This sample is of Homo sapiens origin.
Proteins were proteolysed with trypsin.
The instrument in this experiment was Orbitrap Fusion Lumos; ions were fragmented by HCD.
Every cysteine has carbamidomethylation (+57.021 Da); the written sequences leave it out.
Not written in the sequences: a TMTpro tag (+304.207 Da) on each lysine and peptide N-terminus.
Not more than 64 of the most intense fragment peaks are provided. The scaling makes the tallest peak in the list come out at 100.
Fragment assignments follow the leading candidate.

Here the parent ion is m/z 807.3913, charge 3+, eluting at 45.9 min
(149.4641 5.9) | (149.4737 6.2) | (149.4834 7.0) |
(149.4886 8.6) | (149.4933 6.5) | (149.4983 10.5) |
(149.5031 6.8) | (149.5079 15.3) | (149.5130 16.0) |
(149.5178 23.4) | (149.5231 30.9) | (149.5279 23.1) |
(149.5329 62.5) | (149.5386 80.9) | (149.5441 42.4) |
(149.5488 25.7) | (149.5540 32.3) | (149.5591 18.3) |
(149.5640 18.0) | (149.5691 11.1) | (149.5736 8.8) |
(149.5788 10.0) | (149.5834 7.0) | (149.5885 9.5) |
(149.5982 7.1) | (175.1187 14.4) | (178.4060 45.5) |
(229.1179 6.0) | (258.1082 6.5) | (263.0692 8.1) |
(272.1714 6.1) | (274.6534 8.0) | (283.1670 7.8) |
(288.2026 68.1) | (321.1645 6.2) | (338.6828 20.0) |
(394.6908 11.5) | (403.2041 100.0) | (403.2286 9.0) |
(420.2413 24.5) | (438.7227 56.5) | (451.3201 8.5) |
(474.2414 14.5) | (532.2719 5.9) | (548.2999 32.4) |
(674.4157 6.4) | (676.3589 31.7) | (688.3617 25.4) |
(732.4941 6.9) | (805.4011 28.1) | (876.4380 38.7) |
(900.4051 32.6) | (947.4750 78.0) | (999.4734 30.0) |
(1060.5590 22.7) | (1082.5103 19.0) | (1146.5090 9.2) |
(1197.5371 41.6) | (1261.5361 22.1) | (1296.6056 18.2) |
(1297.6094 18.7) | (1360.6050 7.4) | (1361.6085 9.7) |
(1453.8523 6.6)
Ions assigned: y1 = 175.1187; y2 = 288.2026; y3 = 403.2286; b1 = 420.2413; y4 = 532.2719; b2 = 548.2999; b3 = 676.3589; y6 = 688.3617; b4 = 805.4011; b5 = 876.4380; y8 = 900.4051; b6 = 947.4750; y9 = 999.4734; b7 = 1060.5590; y10-CH4SO = 1082.5103; y10 = 1146.5090; y11-CH4SO = 1197.5371; y11 = 1261.5361; y12-CH4SO = 1296.6056; y12-CH4SO iso1 = 1297.6094; y12 = 1360.6050; y12 iso1 = 1361.6085
Putative peptide: DQQEAALVDM(+15.99)VN(-17.03)DGVEDLR
Assignment confidence: 75%
Other contenders: other - 25%